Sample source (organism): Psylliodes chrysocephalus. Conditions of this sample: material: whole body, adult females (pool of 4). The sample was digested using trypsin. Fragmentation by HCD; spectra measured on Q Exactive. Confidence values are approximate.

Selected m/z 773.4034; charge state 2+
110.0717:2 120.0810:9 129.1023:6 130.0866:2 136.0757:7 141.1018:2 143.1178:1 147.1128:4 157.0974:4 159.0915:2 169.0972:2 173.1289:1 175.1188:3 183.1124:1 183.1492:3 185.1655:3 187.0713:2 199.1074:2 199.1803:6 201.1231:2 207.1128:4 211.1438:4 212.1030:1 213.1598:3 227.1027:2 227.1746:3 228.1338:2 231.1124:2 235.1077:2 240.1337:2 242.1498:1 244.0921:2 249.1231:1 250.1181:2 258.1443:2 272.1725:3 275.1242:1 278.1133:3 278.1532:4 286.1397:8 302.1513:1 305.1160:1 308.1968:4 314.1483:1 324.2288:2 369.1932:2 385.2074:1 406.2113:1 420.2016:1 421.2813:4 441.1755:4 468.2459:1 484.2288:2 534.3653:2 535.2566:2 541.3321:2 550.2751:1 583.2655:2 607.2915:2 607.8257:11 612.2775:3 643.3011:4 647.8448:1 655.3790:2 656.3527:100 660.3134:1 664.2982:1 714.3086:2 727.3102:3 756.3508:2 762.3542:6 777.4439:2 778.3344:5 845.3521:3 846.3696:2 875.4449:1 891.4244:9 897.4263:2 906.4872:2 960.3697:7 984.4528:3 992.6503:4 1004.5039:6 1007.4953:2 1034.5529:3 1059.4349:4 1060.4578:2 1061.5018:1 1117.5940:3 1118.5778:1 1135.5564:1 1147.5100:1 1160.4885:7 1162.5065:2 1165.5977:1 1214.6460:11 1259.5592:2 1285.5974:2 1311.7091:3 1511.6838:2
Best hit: FSPPLIINEEQMK 0.99
Modifications: none
Elemental formula: C70H112N16O21S
Theoretical neutral mass: 1544.7909 Da
Precursor error: +0.9 ppm
Explained intensity: 57%
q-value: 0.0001
Protein's organism: Psylliodes chrysocephalus
Residues the ladder does not order: F1-S2
Peak labels: 120.08 = F immonium, 129.10 = y(1)-18, 130.09 = y(1)-17, 147.11 = y(1), 183.15 = int. PL-28, 199.18 = int. LI-28, 207.11 = a(2), 211.14 = int. PL, 227.17 = int. LI, 228.13 = int. IN, 235.11 = b(2), 244.09 = int. NE, 278.15 = y(2), 308.20 = int. PPL, 314.15 = b(3)-18, 324.23 = int. PLI, 406.21 = y(3), 421.28 = int. PPLI, 534.37 = int. PPLII, 535.26 = y(4), 607.83 = y(10)^2, 647.84 = y(11)-17^2, 655.38 = b(6), 656.35 = y(11)^2, 664.30 = y(5), 778.33 = y(6), 891.42 = y(7), 1004.50 = y(8), 1117.59 = y(9), 1214.65 = y(10), 1311.71 = y(11)